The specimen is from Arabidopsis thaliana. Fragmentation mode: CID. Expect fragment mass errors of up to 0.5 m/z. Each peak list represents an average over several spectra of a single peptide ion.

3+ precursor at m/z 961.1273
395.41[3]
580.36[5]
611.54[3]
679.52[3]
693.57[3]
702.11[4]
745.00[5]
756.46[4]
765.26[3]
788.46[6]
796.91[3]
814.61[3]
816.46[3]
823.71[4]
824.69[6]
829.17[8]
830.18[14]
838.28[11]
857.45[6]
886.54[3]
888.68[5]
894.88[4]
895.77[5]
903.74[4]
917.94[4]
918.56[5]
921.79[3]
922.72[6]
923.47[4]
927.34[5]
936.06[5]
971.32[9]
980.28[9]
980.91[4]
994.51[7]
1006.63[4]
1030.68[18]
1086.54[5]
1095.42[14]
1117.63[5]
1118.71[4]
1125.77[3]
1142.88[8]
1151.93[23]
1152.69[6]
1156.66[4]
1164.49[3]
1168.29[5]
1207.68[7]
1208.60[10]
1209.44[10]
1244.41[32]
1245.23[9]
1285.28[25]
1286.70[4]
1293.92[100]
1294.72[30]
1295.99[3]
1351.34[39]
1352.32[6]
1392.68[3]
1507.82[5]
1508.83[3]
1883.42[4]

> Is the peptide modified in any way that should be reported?
Yes. To be listed: oxidation on M5.

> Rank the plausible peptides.
SAEYM[Oxidation]THAPLGSLNSVGGVATEINAVNY
Est. probability: 98%

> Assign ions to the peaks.
1293.92 b26^2; 1244.41 b25^2; 1151.93 b23^2; 1030.68 b21^2; 1095.42 b22^2; 838.28 b16^2; 1208.60 b24^2; 971.32 b20-H2O^2 or b20-NH3^2; 980.28 b20^2; 1207.68 y12; 994.51 y9; 788.46 b15^2; 1507.82 y15; 1117.63 b10; 580.36 y5; 745.00 b14^2; 1118.71 b10 M+1; 894.88 b18^2; 923.47 y8; 1508.83 y15 M+1

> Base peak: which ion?
m/z 1293.92, ion b26^2, the first 26 residues (SAEYMTHAPLGSLNSVGGVATEINAV), charge 2+.

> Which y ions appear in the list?
y5, y8, y9, y12 and y15.

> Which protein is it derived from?
Photosystem II CP43 reaction center protein (psbC, P56778), residues 392 to 419.

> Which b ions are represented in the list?
b10, b14, b15, b16, b18, b20, b21, b22, b23, b24, b25 and b26.